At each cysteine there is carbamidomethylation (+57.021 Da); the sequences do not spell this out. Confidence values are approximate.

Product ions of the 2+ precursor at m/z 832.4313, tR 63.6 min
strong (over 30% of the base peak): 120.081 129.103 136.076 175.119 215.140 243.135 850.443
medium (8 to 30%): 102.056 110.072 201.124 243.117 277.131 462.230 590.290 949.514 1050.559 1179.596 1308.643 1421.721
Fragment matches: E immonium at 102.06 | F immonium at 120.08 | y1 at 175.12 | internal TV at 201.12 | a2 at 215.14 | b2 at 243.14 | y4 at 462.23 | y5 at 590.29 | y7 at 850.44 | y8 at 949.51 | y9 at 1050.56 | y10 at 1179.60 | y11 at 1308.64 | y12 at 1421.72
Peptide call: LELEETVFLQATDR
Reliability: 99%
Modified residues: none
Formula: C73H118N18O26
Intensity explained: 77%
Observed mass: 1662.848 Da

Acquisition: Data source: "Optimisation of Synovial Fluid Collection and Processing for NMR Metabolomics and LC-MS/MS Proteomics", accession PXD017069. The analysed material came from Equus caballus. Sample conditions: material: synovial fluid; digestion: Lys-C then trypsin. The peptides result from digestion with trypsin. Data acquired on Q Exactive.